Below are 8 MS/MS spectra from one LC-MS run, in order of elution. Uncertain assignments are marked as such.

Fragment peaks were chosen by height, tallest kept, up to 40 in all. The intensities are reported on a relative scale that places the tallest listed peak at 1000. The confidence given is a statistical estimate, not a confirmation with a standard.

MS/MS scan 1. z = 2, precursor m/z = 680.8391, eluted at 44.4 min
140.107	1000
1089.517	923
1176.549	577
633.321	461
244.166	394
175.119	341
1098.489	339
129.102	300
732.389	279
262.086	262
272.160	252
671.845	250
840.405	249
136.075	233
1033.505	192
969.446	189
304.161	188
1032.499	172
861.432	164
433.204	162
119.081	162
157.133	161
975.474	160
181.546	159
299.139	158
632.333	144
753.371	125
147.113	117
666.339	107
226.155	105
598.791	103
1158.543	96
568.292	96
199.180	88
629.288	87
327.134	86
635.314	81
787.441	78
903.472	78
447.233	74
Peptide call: K[+56.0262]SGGNEVSIEER - 0.75 / [+56.0262]-KSGGNEVSIEER - 0.10
These differ only in where the modification sits.
From protein: WD repeat-containing protein 43 (WDR43, Q15061)
Peak labels, taking the likeliest candidate:
140.107	1000 ?
1089.517	923 y10
1176.549	577 y11
633.321	461 y5
244.166	394 a2
175.119	341 y1
1098.489	339 ?
129.102	300 ?
732.389	279 y6
262.086	262 ?
272.160	252 b2
671.845	250 ?
840.405	249 ?
136.075	233 ?
1033.505	192 y9 isotope
969.446	189 ?
304.161	188 y2
1032.499	172 y9
861.432	164 y7
433.204	162 y3
119.081	162 ?
157.133	161 a1
975.474	160 y8
181.546	159 ?
299.139	158 ?
632.333	144 ?
753.371	125 ?
147.113	117 ?
666.339	107 ?
226.155	105 ?
598.791	103 ?
1158.543	96 y11-H2O
568.292	96 ?
199.180	88 ?
629.288	87 b6
327.134	86 ?
635.314	81 ?
787.441	78 ?
903.472	78 ?
447.233	74 ?

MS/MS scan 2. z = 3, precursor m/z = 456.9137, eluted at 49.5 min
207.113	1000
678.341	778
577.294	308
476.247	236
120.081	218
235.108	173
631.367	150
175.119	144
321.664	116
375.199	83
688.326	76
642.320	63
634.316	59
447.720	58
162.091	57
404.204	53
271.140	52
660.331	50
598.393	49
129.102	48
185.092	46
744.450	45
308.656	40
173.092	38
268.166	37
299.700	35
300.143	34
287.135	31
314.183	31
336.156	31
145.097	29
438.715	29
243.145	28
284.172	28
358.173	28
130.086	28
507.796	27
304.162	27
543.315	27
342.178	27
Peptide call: no confident match

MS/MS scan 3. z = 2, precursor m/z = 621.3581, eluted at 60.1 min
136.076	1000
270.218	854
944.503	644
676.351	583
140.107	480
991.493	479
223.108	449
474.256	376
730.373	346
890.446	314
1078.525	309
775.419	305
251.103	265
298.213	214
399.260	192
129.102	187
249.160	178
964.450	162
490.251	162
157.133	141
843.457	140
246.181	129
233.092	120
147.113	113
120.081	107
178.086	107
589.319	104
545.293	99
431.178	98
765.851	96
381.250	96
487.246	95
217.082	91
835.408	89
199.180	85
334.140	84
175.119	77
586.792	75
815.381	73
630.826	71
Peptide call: K[+56.0262]ITIGQAPTEK - 0.90
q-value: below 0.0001; From protein: C-1-tetrahydrofolate synthase, cytoplasmic (MTHFD1, P11586)
Peak labels:
136.076	1000 ?
270.218	854 a2
944.503	644 y9
676.351	583 ?
140.107	480 ?
991.493	479 ?
223.108	449 ?
474.256	376 y4
730.373	346 y7
890.446	314 ?
1078.525	309 ?
775.419	305 ?
251.103	265 ?
298.213	214 b2
399.260	192 b3
129.102	187 y1-H2O
249.160	178 ?
964.450	162 ?
490.251	162 ?
157.133	141 a1
843.457	140 y8
246.181	129 ?
233.092	120 ?
147.113	113 y1
120.081	107 ?
178.086	107 ?
589.319	104 ?
545.293	99 y5
431.178	98 ?
765.851	96 ?
381.250	96 b3-H2O
487.246	95 ?
217.082	91 ?
835.408	89 ?
199.180	85 ?
334.140	84 ?
175.119	77 ?
586.792	75 ?
815.381	73 ?
630.826	71 ?

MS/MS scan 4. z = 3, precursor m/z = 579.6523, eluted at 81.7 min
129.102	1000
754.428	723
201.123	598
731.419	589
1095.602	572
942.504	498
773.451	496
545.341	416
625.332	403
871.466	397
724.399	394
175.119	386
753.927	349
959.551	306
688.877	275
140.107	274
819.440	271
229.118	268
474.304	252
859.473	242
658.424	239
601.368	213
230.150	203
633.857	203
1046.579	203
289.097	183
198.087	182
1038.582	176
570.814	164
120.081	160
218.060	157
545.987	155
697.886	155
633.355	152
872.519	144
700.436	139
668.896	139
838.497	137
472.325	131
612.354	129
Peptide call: VEGDLKGPEVDIK[+56.0262]GPK - 0.15 / VEGDLKGPEVDLK[+56.0262]GPK - 0.15
Leucine and isoleucine cannot be told apart here.
Peak labels, taking the likeliest candidate:
129.102	1000 y1-H2O
754.428	723 ?
201.123	598 a2
731.419	589 ?
1095.602	572 y10
942.504	498 ?
773.451	496 ?
545.341	416 ?
625.332	403 ?
871.466	397 ?
724.399	394 ?
175.119	386 ?
753.927	349 ?
959.551	306 ?
688.877	275 ?
140.107	274 ?
819.440	271 y15^2+
229.118	268 b2
474.304	252 ?
859.473	242 ?
658.424	239 ?
601.368	213 ?
230.150	203 ?
633.857	203 ?
1046.579	203 ?
289.097	183 ?
198.087	182 ?
1038.582	176 y9
570.814	164 ?
120.081	160 ?
218.060	157 ?
545.987	155 ?
697.886	155 ?
633.355	152 ?
872.519	144 ?
700.436	139 ?
668.896	139 y12^2+
838.497	137 ?
472.325	131 ?
612.354	129 y11^2+

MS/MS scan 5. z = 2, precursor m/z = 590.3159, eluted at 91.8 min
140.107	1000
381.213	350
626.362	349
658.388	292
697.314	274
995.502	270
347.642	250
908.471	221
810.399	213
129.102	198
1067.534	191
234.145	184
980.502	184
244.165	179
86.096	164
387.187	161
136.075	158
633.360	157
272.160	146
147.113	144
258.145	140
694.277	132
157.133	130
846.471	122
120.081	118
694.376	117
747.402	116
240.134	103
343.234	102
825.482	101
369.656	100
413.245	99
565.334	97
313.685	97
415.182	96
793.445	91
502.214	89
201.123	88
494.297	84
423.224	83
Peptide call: K[+56.0262]SDVEAIFSK - 0.80 / [+56.0262]-KSDVEAIFSK - 0.05
These differ only in where the modification sits.
Peak labels, taking the likeliest candidate:
140.107	1000 ?
381.213	350 y3
626.362	349 ?
658.388	292 ?
697.314	274 ?
995.502	270 y9
347.642	250 ?
908.471	221 y8
810.399	213 ?
129.102	198 y1-H2O
1067.534	191 ?
234.145	184 y2
980.502	184 ?
244.165	179 a2
86.096	164 imm(L/I)
387.187	161 b3
136.075	158 ?
633.360	157 ?
272.160	146 b2
147.113	144 y1
258.145	140 ?
694.277	132 ?
157.133	130 a1
846.471	122 ?
120.081	118 imm(F)
694.376	117 y6
747.402	116 ?
240.134	103 ?
343.234	102 ?
825.482	101 ?
369.656	100 ?
413.245	99 ?
565.334	97 y5
313.685	97 ?
415.182	96 internal-DVEA
793.445	91 y7
502.214	89 ?
201.123	88 ?
494.297	84 y4
423.224	83 ?

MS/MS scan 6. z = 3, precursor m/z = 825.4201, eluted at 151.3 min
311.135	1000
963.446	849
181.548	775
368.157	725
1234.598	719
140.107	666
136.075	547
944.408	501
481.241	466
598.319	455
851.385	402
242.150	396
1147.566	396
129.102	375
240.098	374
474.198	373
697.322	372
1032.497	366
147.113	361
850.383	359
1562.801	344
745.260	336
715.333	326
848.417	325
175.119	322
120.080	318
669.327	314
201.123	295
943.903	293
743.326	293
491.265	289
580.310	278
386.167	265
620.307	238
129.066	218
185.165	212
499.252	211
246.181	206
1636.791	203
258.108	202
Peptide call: EQQIVIQSSGGLSK[+56.0262]DDIENMVK - 0.90
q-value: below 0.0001; From protein: Stress-70 protein, mitochondrial (HSPA9, P38646)
Peak labels:
311.135	1000 ?
963.446	849 y8
181.548	775 ?
368.157	725 b3-H2O
1234.598	719 y10
140.107	666 ?
136.075	547 ?
944.408	501 ?
481.241	466 b4-H2O
598.319	455 b5
851.385	402 ?
242.150	396 ?
1147.566	396 y9
129.102	375 y1-H2O
240.098	374 b2-H2O
474.198	373 internal-ENMV
697.322	372 ?
1032.497	366 ?
147.113	361 y1
850.383	359 ?
1562.801	344 ?
745.260	336 ?
715.333	326 ?
848.417	325 y7
175.119	322 ?
120.080	318 ?
669.327	314 ?
201.123	295 ?
943.903	293 ?
743.326	293 ?
491.265	289 y4
580.310	278 b5-H2O
386.167	265 b3
620.307	238 y5
129.066	218 ?
185.165	212 ?
499.252	211 b4
246.181	206 y2
1636.791	203 ?
258.108	202 b2

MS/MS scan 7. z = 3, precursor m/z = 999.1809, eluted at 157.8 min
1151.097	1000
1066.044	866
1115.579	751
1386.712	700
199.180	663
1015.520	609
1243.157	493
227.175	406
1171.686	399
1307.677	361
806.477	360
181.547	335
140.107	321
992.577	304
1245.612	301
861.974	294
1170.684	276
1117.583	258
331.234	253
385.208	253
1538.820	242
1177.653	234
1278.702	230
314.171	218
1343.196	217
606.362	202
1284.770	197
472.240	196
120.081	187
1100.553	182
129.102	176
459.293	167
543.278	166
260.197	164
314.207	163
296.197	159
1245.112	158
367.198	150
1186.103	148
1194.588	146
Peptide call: not identified

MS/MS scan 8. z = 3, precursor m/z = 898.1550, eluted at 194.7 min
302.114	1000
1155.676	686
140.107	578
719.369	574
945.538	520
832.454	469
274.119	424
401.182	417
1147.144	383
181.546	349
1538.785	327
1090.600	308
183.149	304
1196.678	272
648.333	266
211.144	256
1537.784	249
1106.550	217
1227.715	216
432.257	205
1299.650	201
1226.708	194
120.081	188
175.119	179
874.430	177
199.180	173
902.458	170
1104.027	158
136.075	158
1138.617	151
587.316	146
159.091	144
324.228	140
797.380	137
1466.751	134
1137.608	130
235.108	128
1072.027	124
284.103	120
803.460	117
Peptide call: DWVLNEFK[+56.0262]HGK[+56.0262]APILIATDVASR - 0.35
Peak labels:
302.114	1000 b2
1155.676	686 y11
140.107	578 ?
719.369	574 y7
945.538	520 y9
832.454	469 y8
274.119	424 a2
401.182	417 b3
1147.144	383 ?
181.546	349 ?
1538.785	327 b12 isotope
1090.600	308 ?
183.149	304 internal-PI-CO
1196.678	272 ?
648.333	266 y6
211.144	256 internal-PI
1537.784	249 b12
1106.550	217 ?
1227.715	216 y12 isotope
432.257	205 y4
1299.650	201 ?
1226.708	194 y12
120.081	188 imm(F)
175.119	179 y1
874.430	177 ?
199.180	173 ?
902.458	170 ?
1104.027	158 ?
136.075	158 ?
1138.617	151 ?
587.316	146 ?
159.091	144 imm(W)
324.228	140 internal-PIL
797.380	137 ?
1466.751	134 b11
1137.608	130 ?
235.108	128 ?
1072.027	124 ?
284.103	120 b2-H2O
803.460	117 ?

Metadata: Organisms in this study: Escherichia coli and Homo sapiens. Live, formaldehyde-fixed or fixed+permeabilized A549 cells labeled with 1 mM NHS ester for 30 min, Tris-quenched, formaldehyde reversed by boiling, SP3 cleanup, trypsin digest, C18 ZipTip; nanoLC C18 50 cm, Orbitrap Eclipse DDA stepped HCD. Recorded for this sample: strain: A549; material: cells; treatment: 4% formaldehyde fixation; dose: 1 mM labeling reagent; time: 30 min labeling; medium: Ham's F-12K with 10% FBS. The peptides come from proteins digested with trypsin. Mass spectrometer Orbitrap Eclipse, fragmentation HCD.